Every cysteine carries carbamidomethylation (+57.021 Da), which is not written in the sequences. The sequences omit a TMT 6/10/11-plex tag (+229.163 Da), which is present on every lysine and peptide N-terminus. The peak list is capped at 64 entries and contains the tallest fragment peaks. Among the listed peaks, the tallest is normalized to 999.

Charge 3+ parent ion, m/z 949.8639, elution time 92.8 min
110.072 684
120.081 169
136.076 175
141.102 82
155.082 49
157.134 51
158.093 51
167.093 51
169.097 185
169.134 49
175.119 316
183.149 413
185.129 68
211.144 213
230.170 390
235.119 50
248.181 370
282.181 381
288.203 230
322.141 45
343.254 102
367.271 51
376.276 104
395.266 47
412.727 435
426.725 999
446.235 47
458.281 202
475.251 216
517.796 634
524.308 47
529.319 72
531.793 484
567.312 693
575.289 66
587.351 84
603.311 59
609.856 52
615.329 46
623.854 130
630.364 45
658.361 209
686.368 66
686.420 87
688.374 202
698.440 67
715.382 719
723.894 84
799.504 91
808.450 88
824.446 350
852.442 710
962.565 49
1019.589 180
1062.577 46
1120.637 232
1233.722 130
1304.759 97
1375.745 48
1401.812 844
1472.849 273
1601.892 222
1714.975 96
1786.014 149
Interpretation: LDAEGHPIAIEAPALTGYIVGLEIR, probability 99%
Modified residues: only the fixed ones
Intensity explained: 83%
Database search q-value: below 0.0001
Ions assigned: [(426.725, "b6++"), (1401.812, "y13"), (715.382, "b5"), (852.442, "b6"), (567.312, "b9++"), (110.072, "H immonium"), (531.793, "b8++"), (183.149, "internal-PI-CO"), (230.170, "intact tag"), (282.181, "internal-PIA"), (824.446, "a6"), (175.119, "y1"), (1472.849, "y14"), (1120.637, "y10"), (288.203, "y2"), (1601.892, "y15"), (475.251, "b7++"), (211.144, "internal-PI"), (658.361, "b4"), (688.374, "b11++"), (458.281, "b2"), (169.097, "internal-AP"), (1019.589, "y9"), (136.076, "Y immonium"), (1786.014, "y17"), (623.854, "b10++"), (1233.722, "y11"), (343.254, "b1"), (1304.759, "y12"), (1714.975, "y16"), (799.504, "y7"), (686.420, "y6"), (723.894, "b12++"), (587.351, "y5"), (141.102, "internal-AP-CO"), (529.319, "b3"), (185.129, "internal-IA"), (603.311, "internal-PALTGY"), (158.093, "y1-NH3"), (157.134, "internal-IA-CO"), (235.119, "internal-HP"), (962.565, "y8"), (1375.745, "b11"), (524.308, "internal-PIAIE"), (395.266, "internal-PIAI"), (1062.577, "b8"), (322.141, "internal-TGY"), (630.364, "a4")]

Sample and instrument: Derived from Synechococcus elongatus PCC 7942 = FACHB-805. Sample conditions: strain: PCC 7942; method: TMT labelling, nanoLC-MS/MS Q Exactive HF-X, HCD DDA; mixed conditions: uninduced, 2 h induced, 4 h induced degron system (3 replicates each). Protease for the digest: trypsin.